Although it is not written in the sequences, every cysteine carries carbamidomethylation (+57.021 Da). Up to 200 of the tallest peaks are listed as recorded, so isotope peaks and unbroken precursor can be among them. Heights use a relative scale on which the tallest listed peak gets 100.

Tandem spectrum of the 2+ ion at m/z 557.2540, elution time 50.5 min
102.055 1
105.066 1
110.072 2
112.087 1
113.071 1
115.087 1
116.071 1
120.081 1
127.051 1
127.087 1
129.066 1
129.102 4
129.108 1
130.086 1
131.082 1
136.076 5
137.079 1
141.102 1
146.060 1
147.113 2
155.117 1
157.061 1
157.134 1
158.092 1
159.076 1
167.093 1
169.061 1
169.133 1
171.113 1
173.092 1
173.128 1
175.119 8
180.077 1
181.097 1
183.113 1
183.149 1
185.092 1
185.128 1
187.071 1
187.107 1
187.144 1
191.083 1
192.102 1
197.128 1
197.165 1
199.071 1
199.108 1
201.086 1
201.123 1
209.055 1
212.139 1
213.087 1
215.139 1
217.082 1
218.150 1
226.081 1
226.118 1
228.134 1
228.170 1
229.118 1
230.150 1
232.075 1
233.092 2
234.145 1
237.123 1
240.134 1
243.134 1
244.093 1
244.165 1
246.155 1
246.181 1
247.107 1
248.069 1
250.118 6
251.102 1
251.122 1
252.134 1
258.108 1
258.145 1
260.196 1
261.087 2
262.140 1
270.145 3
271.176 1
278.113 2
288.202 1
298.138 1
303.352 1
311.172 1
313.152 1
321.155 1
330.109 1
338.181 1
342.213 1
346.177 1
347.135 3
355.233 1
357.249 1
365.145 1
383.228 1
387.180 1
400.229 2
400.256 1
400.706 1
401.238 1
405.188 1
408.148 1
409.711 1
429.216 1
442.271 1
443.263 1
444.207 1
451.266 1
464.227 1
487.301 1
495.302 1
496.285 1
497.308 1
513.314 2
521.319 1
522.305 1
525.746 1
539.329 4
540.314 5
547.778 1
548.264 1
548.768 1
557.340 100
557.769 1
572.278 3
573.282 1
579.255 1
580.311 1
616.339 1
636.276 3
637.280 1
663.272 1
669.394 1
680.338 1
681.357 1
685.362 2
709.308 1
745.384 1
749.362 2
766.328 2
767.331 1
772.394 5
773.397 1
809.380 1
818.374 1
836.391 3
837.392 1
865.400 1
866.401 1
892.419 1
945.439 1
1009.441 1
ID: NYSIGDAM[Oxidation]AR
ID confidence: high
Mods: oxidation on M8; Explained intensity: 24%; Backbone bonds with an ion: 7 of 9; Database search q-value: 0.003; Precursor neutral mass: 1112.493 Da
Assigned peaks: 175.119 (y1), 246.155 (y2), 464.227 (y4), 579.255 (y5), 636.276 (y6), 749.362 (y7), 836.391 (y8), 278.113 (b2), 365.145 (b3), 158.092 (y1-NH3), 400.229 (y4-CH4SO), 572.278 (y6-CH4SO), 685.362 (y7-CH4SO), 772.394 (y8-CH4SO), 818.374 (y8-H2O), 261.087 (b2-NH3), 347.135 (b3-H2O), 250.118 (a2), 240.134 (internal-SIG-H2O), 244.093 (internal-GDA), 258.145 (internal-SIG), 112.087 (immonium R-NH3), 136.076 (immonium Y), 137.079 (immonium Y 13C), 251.122 (a2 13C), 573.282 (y6-CH4SO 13C), 637.280 (y6 13C), 773.397 (y8-CH4SO 13C), 837.392 (y8 13C)

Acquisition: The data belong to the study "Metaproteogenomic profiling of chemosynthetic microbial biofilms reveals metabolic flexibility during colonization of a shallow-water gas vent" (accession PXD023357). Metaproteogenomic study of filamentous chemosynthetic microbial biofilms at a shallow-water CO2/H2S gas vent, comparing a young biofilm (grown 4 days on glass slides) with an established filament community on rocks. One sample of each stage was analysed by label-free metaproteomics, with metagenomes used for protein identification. Sample details: organism: microbial mat metagenome (Epsilon- and Gammaproteobacteria); material: filamentous microbial biofilm; setting: shallow-water marine gas vent, about 3 m depth; extract: total protein, Laemmli buffer and urea, in-gel trypsin digest; method: label-free nanoLC-MS/MS, C18, Q Exactive HF, data-dependent acquisition. Enzyme used for proteolysis: trypsin.